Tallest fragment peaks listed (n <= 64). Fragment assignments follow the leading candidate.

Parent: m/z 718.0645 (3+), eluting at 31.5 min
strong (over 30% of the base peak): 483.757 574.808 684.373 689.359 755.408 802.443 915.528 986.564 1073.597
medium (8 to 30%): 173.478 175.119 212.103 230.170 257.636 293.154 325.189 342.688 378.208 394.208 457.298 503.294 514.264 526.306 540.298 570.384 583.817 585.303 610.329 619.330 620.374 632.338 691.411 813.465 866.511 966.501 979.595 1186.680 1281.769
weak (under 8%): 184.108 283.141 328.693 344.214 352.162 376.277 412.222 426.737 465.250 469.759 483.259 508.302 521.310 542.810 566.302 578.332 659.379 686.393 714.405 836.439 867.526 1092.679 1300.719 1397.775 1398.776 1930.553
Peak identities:
175.119	y1 +R
503.294	y5
632.338	y6 +E
689.359	y7 +G
802.443	y8 +I
915.528	y9 +L
986.564	y10 +A
1073.597	y11 +S
1186.680	y12 +L
1300.719	y13 +N
1397.775	y14 +P
514.264	b2 +(+229.16)-M(+15.99)H
257.636	b2 2+
585.303	b3 +A
293.154	b3 2+
684.373	b4 +V
342.688	b4 2+
755.408	b5 +A
378.208	b5 2+
426.737	b6 2+ +P
966.501	b7 +N
483.757	b7 2+
540.298	b8 2+ +L
583.817	b9 2+ +S
619.330	b10 2+ +A
620.374	b4-CH4SO
691.411	b5-CH4SO
574.808	b9-H2O 2+
610.329	b10-H2O 2+
184.108	int(PN-CO)
212.103	int(PN)
283.141	int(APN)
325.189	int(PNL)
412.222	int(PNLS)
483.259	int(PNLSA)
230.170	intact tag
1398.776	y14 isotope
Sequence: (+229.16)-M(+15.99)HAVAPNLSALIGETVGAR
Match probability: 99%
Chemical formula: C90[13C]4H159N26[15N]O28S
Share of listed intensity explained: 80%
Order not fixed by the main ion series: M1-H2, T15-A18

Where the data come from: The analysed material came from Chlamydomonas reinhardtii. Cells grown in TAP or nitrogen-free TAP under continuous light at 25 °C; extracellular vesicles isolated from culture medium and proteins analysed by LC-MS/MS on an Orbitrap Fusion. Sample details: material: extracellular vesicles from culture medium. The sample was digested using trypsin. Instrument: Orbitrap Fusion, HCD.